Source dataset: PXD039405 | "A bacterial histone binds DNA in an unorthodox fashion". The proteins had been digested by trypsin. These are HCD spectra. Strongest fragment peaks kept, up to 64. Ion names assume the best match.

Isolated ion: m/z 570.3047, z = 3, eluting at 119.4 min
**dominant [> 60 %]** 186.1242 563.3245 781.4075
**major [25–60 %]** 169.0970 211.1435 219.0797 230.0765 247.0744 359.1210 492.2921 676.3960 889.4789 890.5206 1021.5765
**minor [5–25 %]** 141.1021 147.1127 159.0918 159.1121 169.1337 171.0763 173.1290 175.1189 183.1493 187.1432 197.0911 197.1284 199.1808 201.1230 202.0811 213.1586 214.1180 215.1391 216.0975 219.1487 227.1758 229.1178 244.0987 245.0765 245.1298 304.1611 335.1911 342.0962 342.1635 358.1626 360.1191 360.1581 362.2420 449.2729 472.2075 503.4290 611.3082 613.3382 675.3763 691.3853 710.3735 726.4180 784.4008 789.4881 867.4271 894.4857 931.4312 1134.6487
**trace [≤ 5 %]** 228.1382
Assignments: 175.1189 [y1] | 492.2921 [y4] | 563.3245 [y5] | 691.3853 [y6] | 229.1178 [b2] | 613.3382 [b5] | 726.4180 [b6] | 889.4789 [b7] | 201.1230 [a2]
First choice: VELRDLYEQAGFIR
Confidence: 0.99
Runners-up: none close
PTMs: none | Chemical formula: C77H121N21O23 | Monoisotopic mass: 1707.8944 Da | Intensity explained: 20% | Bonds covered: 8 of 13 | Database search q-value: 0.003 | Order not fixed by the main ion series: V1-E2, L3-D5, G11-I13
Probable second peptide in the scan: NVNDELMTLLNSSKK (3+, m/z 569.30): 147.1127 [y1] | 214.1180 [b2] | 362.2420 [y3] | 449.2729 [y4] | 676.3960 [y6] | 1021.5765 [y9] | 1134.6487 [y10]